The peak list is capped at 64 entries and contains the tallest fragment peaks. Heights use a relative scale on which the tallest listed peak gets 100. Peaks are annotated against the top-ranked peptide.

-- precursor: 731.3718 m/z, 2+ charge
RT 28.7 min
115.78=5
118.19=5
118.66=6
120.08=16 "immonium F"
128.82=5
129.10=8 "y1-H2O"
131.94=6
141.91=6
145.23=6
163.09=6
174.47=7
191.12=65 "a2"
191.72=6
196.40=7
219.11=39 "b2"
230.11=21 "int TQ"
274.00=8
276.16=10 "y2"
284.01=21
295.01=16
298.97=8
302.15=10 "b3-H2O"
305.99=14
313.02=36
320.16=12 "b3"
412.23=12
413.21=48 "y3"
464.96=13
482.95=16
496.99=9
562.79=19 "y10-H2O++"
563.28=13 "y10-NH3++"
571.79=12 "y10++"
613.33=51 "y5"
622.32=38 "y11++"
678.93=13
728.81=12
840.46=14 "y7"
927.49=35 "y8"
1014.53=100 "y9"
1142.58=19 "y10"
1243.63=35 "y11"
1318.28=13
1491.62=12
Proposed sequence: AFTQSSNLTVHQ[+0.9840]K (very strong)
Modified residues: deamidation on Q12
Protein: Zinc finger protein 35 (ZNF35, P13682)
Location: 286-298
Neutral mass: 1460.729 Da

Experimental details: Source species: Homo sapiens. Enzyme: trypsin. Peptide fragmentation: HCD.